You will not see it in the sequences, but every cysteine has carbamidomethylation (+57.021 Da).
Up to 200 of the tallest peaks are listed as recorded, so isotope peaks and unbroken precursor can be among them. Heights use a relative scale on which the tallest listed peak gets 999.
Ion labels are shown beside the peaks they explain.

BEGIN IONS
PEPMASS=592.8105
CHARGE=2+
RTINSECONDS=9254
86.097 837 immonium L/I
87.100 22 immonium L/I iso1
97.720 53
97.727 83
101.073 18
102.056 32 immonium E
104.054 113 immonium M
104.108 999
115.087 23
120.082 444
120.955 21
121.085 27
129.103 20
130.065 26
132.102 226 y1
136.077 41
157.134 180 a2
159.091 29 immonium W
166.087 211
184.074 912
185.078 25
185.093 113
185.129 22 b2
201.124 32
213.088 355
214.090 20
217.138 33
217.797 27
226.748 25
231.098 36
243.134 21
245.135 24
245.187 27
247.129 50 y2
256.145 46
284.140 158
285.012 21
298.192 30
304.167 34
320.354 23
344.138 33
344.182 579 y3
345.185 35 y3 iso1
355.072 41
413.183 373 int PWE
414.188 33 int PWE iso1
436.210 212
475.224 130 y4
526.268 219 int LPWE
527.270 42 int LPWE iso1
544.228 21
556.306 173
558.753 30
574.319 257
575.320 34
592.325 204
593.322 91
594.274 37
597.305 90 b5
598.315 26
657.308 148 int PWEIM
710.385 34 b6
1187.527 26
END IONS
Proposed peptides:
#1 ALPWEIMPDL (firm)
Mods: none
Molecular formula: C56H85N11O15S
Theoretical neutral mass: 1183.5947 Da
Precursor error: +9.9 ppm
Explained intensity: 38%
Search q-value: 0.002
Source protein: Small ribosomal subunit protein uS2 (v1g198553, A7RKS5)
Position in protein: 192-201
Taxon: Nematostella vectensis
Measured neutral mass: 1183.606 Da
Cleavage: one end was not made by the enzyme
Residues the ladder does not order: A1-L2, P3-E5

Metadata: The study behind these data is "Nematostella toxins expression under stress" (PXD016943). The sample was taken from Nematostella vectensis. Sample conditions: material: whole polyps (3 females pooled); strain: North Carolina population; treatment: control (20 °C, normal conditions). The digestion used trypsin. Tandem mass spectra were obtained on Q Exactive by means of HCD fragmentation.